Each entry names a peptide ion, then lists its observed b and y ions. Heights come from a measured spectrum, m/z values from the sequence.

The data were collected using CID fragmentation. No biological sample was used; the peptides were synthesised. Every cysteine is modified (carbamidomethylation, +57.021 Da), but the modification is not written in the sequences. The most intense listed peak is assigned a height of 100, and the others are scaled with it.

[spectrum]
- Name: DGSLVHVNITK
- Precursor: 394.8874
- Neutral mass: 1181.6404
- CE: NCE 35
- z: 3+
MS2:
{173.056, 15} (b2)
{260.088, 12} (b3)
{287.682, 8} (y5^2+)
{356.211, 69} (y6^2+)
{373.172, 8} (b4)
{405.745, 100} (y7^2+)
{462.287, 65} (y8^2+)
{475.287, 4} (y4)
{505.803, 85} (y9^2+)
{534.314, 15} (y10^2+)
{574.356, 15} (y5)

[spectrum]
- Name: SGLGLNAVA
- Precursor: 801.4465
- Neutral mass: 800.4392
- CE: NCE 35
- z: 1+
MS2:
{374.203, 2} (y4)
{428.250, 5} (b5)
{487.287, 1} (y5)
{542.293, 9} (b6)
{544.309, 2} (y6)
{613.330, 32} (b7)
{657.393, 5} (y7)
{712.399, 100} (b8)
{714.414, 1} (y8)

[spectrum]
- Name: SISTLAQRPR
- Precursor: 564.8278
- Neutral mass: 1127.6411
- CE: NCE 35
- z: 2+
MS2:
{175.119, 5} (y1)
{201.123, 15} (b2)
{272.172, 22} (y2)
{288.155, 4} (b3)
{314.188, 4} (y5^2+)
{370.730, 15} (y6^2+)
{389.203, 4} (b4)
{421.254, 11} (y7^2+)
{428.273, 5} (y3)
{429.246, 4} (b8^2+)
{464.770, 44} (y8^2+)
{477.772, 2} (b9^2+)
{502.287, 4} (b5)
{521.312, 9} (y9^2+)
{556.331, 100} (y4)
{627.369, 20} (y5)
{740.453, 15} (y6)
{841.500, 7} (y7)
{857.484, 27} (b8)
{928.532, 18} (y8)
{954.537, 11} (b9)

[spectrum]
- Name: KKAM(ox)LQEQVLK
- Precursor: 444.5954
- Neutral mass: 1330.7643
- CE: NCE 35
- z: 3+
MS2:
{129.102, 5} (b2^2+)
{130.602, 5} (y2^2+)
{147.113, 17} (y1)
{244.166, 5} (y4^2+)
{260.197, 19} (y2)
{294.681, 19} (b5^2+)
{308.687, 5} (y5^2+)
{358.710, 7} (b6^2+)
{359.265, 17} (y3)
{372.716, 7} (y6^2+)
{423.231, 67} (b7^2+)
{429.258, 5} (y7^2+)
{487.324, 29} (y4)
{536.795, 17} (b9^2+)
{538.294, 10} (y9^2+)
{588.354, 7} (b5)
{593.337, 33} (b10^2+)
{602.342, 31} (y10^2+)
{616.366, 100} (y5)
{716.412, 2} (b6)
{744.425, 19} (y6)
{857.509, 5} (y7)

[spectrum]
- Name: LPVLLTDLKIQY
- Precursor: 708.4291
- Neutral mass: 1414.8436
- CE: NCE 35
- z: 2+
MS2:
{211.144, 3} (b2)
{310.140, 32} (y2)
{423.224, 44} (y3)
{440.742, 1} (y7^2+)
{497.321, 3} (b9^2+)
{536.381, 37} (b5)
{551.319, 28} (y4)
{553.863, 6} (b10^2+)
{603.361, 14} (y10^2+)
{617.892, 96} (b11^2+)
{637.428, 20} (b6)
{651.887, 50} (y11^2+)
{664.403, 36} (y5)
{752.455, 31} (b7)
{779.430, 33} (y6)
{865.539, 31} (b8)
{880.477, 100} (y7)
{993.562, 85} (y8)
{1106.718, 90} (b10)
{1205.714, 10} (y10)
{1234.777, 15} (b11)
{1302.767, 2} (y11)

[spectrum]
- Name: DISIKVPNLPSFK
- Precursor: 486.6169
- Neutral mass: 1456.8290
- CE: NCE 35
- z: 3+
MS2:
{229.118, 7} (b2)
{401.727, 2} (y7^2+)
{478.266, 3} (y4)
{515.308, 2} (y9^2+)
{571.850, 4} (y10^2+)
{615.366, 100} (y11^2+)

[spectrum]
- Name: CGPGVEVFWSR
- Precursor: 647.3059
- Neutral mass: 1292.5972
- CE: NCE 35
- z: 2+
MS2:
{218.059, 3} (b2)
{262.151, 9} (y2)
{315.112, 3} (b3)
{372.134, 5} (b4)
{448.230, 16} (y3)
{471.202, 26} (b5)
{538.780, 100} (y9^2+)
{567.291, 5} (y10^2+)
{595.299, 29} (y4)
{600.245, 9} (b6)
{694.367, 21} (y5)
{699.313, 13} (b7)
{823.410, 75} (y6)
{846.381, 9} (b8)
{922.478, 10} (y7)
{979.500, 8} (y8)
{1032.461, 8} (b9)
{1076.552, 21} (y9)
{1119.493, 3} (b10)
{1133.574, 1} (y10)